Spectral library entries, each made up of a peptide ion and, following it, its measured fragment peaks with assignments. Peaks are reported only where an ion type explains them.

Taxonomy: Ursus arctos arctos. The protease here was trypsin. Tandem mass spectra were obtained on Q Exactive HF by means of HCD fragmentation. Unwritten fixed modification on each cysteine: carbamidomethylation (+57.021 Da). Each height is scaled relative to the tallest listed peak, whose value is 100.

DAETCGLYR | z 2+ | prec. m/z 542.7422
86.0971 <100> (L/I immonium)
159.0767 <68> (a2)
769.3676 <65> (y6)
187.0716 <49> (b2)
668.3192 <45> (y5)
508.2893 <44> (y4)
175.1192 <32> (y1)
102.0556 <25> (E immonium)
898.4105 <24> (y7)
338.1822 <20> (y2)
316.1136 <13> (b3)
880.3992 <12> (y7-H2O)
84.0450 <12> (E-H2O immonium)
173.0925 <10> (AE-CO internal)
201.0877 <8> (AE internal)
133.0434 <6> (C(cam) immonium)
321.1564 <6> (y2-NH3)
88.0399 <6> (a1)
158.0929 <6> (y1-NH3)
334.6642 <5> (y5(2+))
451.2681 <5> (y3)
651.2972 <5> (y5-NH3)
169.0611 <4> (b2-H2O)
136.0756 <4> (Y immonium)
476.2270 <4> (y8-H2O(2+))
331.1431 <3> (CGL internal)
319.1076 <3> (TCG internal)
751.3521 <3> (y6-H2O)
Reliability: near certain, 99%

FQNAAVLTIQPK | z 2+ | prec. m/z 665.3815
120.0812 <100> (F immonium)
276.1346 <39> (b2)
244.1660 <30> (y2)
1054.6274 <24> (y10)
699.4424 <24> (y6)
869.5469 <20> (y8)
259.1083 <17> (b2-NH3)
798.5110 <16> (y7)
355.1968 <14> (y3-NH3)
586.3596 <13> (y5)
390.1776 <12> (b3)
129.1026 <12> (y1-H2O)
354.2142 <11> (y3-H2O)
372.2245 <11> (y3)
356.1943 <10> (NAAV internal)
940.5831 <9> (y9)
257.1246 <9> (NAA internal)
147.1130 <9> (y1)
485.3112 <7> (y4)
186.0883 <6> (NA internal)
242.1497 <6> (IQ internal)
461.2151 <6> (b4)
101.0716 <5> (Q immonium)
456.2835 <5> (LTIQ internal)
373.1507 <5> (b3-NH3)
130.0868 <5> (y1-NH3)
243.1095 <4> (QN internal)
343.1981 <4> (TIQ internal)
215.1394 <4> (LT internal)
226.1560 <4> (y2-H2O)
314.1471 <4> (QNA internal)
385.2451 <3> (AVLT internal)
1037.6095 <3> (y10-NH3)
248.1409 <3> (a2)
187.1439 <3> (LT-CO internal)
314.2086 <2> (VLT internal)
Reliability: near certain, 99%

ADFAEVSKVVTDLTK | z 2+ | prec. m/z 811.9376
120.0813 <100> (F immonium)
129.1027 <62> (y1-H2O)
990.5865 <57> (y9)
334.1398 <48> (b3)
173.1287 <40> (VT-CO internal)
147.1131 <37> (y1)
248.1607 <35> (y2)
1089.6560 <34> (y10)
534.2211 <31> (b5)
775.4628 <28> (y7)
405.1764 <24> (b4)
718.9062 <24> (y13(2+))
1218.6897 <23> (y11)
676.3934 <22> (y6)
903.5588 <21> (y8)
130.0867 <21> (y1-NH3)
201.1233 <19> (VT internal)
577.3204 <19> (y5)
633.2844 <16> (b6)
645.3660 <15> (y12(2+))
947.4924 <15> (b9)
219.1137 <12> (FA internal)
348.1554 <12> (FAE internal)
361.2457 <12> (y3)
1262.6268 <12> (b12)
476.2721 <11> (y4)
201.0880 <10> (AE internal)
187.0723 <10> (b2)
802.9205 <10> (p-H2O(2+))
Reliability: near certain, 99%

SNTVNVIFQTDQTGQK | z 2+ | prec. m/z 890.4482
1052.5033 <100> (y9)
1165.5875 <94> (y10)
285.1198 <59> (b3-H2O)
1378.6970 <45> (y12)
777.3768 <42> (y7)
303.1305 <40> (b3)
905.4362 <32> (y8)
202.0826 <29> (b2)
384.1883 <26> (b4-H2O)
561.3005 <25> (y5)
676.3278 <24> (y6)
615.3115 <22> (b6)
499.2161 <20> (b5-NH3)
214.1190 <20> (VN internal)
1264.6439 <19> (y11)
433.2424 <18> (y4)
598.2829 <17> (b6-NH3)
129.1025 <17> (y1-H2O)
888.4101 <17> (y8-NH3)
315.1665 <14> (y3-NH3)
544.2738 <13> (y5-NH3)
516.2399 <13> (b5)
597.2984 <12> (b6-H2O)
498.2307 <12> (b5-H2O)
332.1927 <11> (y3)
1148.5621 <10> (y10-NH3)
402.1978 <10> (b4)
313.1873 <10> (VNV internal)
1147.5861 <9> (y10-H2O)
147.1127 <9> (y1)
Reliability: near certain, 99%

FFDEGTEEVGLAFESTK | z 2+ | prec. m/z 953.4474
852.4485 <100> (y8)
267.1497 <73> (a2)
682.3426 <48> (y6)
1367.6738 <47> (y13)
611.3053 <46> (y5)
951.5156 <46> (y9)
1209.6036 <37> (y11)
1080.5607 <37> (y10)
335.1927 <26> (y3)
1611.7406 <25> (y15)
464.2364 <24> (y4)
295.1444 <22> (b2)
147.1134 <19> (y1)
1310.6444 <17> (y12)
795.4276 <16> (y7)
1496.7053 <15> (y14)
1191.5959 <15> (y11-H2O)
1349.6622 <11> (y13-H2O)
302.0985 <11> (DEG internal)
392.1464 <10> (FDE internal)
Reliability: near certain, 99%

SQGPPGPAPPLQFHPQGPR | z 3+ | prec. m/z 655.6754
637.3447 <100> (y11(2+))
554.3055 <37> (y5)
1273.6821 <32> (y11)
798.4272 <29> (y15(2+))
564.9713 <26> (y16(3+))
155.0817 <20> (GP internal)
1176.6294 <16> (y10)
323.1714 <14> (PGPA internal)
838.4335 <11> (y7)
749.9011 <11> (y14(2+))
691.3648 <11> (y6)
252.1345 <10> (GPP internal)
588.8187 <10> (y10(2+))
216.0983 <10> (b2)
846.9550 <9> (y16(2+))
966.4924 <8> (y8)
721.3902 <8> (y13(2+))
420.2263 <7> (PPGPA internal)
273.1172 <7> (b3)
1595.8488 <5> (y15)
309.1564 <5> (GPPG internal)
672.8637 <4> (y12(2+))
628.8325 <4> (y11-NH3(2+))
720.3849 <4> (PPLQFH internal)
1079.5767 <4> (y9)
875.9633 <4> (y17(2+) iso1)
436.2557 <3> (PPLQ internal)
169.0973 <3> (PA internal)
1498.7969 <3> (y14)
226.1187 <3> (PQ internal)
1344.7157 <3> (y12)
199.0720 <3> (b2-NH3)
875.4659 <3> (y17(2+))
256.0926 <3> (b3-NH3)
329.1934 <2> (y3)
353.1456 <2> (b4-NH3)
141.1024 <2> (PA-CO internal)
1441.7706 <2> (y13)
346.1867 <2> (y6(2+))
175.1192 <2> (y1)
277.6555 <2> (y5(2+))
1256.6487 <2> (b13-H2O)
195.1132 <2> (PP internal)
524.2484 <2> (b6)
308.1980 <2> (PPL internal)
Reliability: near certain, 99%